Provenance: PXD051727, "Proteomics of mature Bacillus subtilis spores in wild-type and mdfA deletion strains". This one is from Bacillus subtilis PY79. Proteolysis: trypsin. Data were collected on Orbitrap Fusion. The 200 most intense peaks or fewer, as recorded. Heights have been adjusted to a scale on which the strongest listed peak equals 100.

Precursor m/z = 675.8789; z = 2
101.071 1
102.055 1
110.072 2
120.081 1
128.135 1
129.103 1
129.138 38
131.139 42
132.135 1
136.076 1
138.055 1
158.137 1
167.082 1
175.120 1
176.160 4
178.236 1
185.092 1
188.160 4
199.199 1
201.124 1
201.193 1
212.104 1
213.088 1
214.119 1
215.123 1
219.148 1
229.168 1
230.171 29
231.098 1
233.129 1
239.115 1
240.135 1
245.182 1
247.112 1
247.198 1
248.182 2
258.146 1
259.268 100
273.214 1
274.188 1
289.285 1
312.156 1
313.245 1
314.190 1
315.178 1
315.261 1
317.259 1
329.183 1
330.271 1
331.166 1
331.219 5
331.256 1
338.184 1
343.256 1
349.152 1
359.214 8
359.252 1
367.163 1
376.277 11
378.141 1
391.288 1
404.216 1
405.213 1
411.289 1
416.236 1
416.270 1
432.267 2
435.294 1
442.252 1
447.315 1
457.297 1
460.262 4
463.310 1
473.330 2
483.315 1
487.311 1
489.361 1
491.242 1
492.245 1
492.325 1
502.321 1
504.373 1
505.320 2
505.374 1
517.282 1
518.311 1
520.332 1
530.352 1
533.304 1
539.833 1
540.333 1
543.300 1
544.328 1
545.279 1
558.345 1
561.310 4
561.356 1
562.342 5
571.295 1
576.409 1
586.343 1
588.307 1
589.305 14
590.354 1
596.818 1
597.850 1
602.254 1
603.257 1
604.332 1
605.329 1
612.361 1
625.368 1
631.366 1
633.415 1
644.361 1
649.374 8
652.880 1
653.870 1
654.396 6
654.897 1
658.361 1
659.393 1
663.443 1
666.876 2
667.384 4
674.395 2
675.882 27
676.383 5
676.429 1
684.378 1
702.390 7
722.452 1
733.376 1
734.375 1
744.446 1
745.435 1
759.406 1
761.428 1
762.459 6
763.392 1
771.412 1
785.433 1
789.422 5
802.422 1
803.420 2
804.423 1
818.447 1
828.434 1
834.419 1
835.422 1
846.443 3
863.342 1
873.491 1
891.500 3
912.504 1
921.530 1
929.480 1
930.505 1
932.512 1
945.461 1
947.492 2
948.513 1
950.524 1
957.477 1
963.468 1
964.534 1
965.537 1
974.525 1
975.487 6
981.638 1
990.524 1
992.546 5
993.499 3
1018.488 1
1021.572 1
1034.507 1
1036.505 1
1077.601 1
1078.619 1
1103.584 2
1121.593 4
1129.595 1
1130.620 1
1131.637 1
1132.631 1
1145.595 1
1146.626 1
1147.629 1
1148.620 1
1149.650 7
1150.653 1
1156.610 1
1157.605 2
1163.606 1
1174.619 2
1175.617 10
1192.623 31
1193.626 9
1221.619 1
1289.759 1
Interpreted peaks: 376.28 -> y(1) +K(+229.16), 505.32 -> y(2) +E, 562.34 -> y(3) +G, 649.37 -> y(4) +S, 762.46 -> y(5) +L, 891.50 -> y(6) +E, 992.55 -> y(7) +T, 359.21 -> b(1) +(+229.16)-E, 460.26 -> b(2) +T, 589.31 -> b(3) +E, 702.39 -> b(4) +L, 789.42 -> b(5) +S, 846.44 -> b(6) +G, 975.49 -> b(7) +E, 359.25 -> y(1)-NH3, 487.31 -> y(2)-H2O, 544.33 -> y(3)-H2O, 631.37 -> y(4)-H2O, 744.45 -> y(5)-H2O, 745.44 -> y(5)-NH3, 873.49 -> y(6)-H2O, 442.25 -> b(2)-H2O, 571.30 -> b(3)-H2O, 684.38 -> b(4)-H2O, 771.41 -> b(5)-H2O, 828.43 -> b(6)-H2O, 957.48 -> b(7)-H2O, 331.22 -> a(1), 432.27 -> a(2), 561.31 -> a(3), 674.40 -> a(4), 761.43 -> a(5), 818.45 -> a(6), 947.49 -> a(7), 666.88 -> precursor-H2O 2+, 675.88 -> precursor 2+, 240.14 -> internal-LSG-H2O, 258.15 -> internal-LSG, 102.06 -> imm. E, 230.17 -> cleaved tag, 128.14 -> reporter ion, 129.14 -> reporter ion, 131.14 -> reporter ion, 676.38 -> precursor 2+ isotope
Shortlist:
1) (+229.16)-ETELSGEK(+229.16): very strong
Mods: a TMT 6/10/11-plex tag on the N-terminus and a TMT 6/10/11-plex tag on K8
Molecular formula: C52[13C]8H101N11[15N]2O21
Precursor error: -0.9 ppm
Share of listed intensity explained: 50%
Backbone bonds with an ion: 7 of 7
Protein match: UDP-N-acetylglucosamine--N-acetylmuramyl-(pentapeptide) pyrophosphoryl-undecaprenol N-acetylglucosamine transferase (murG, P37585)
Stretches of unproven order: none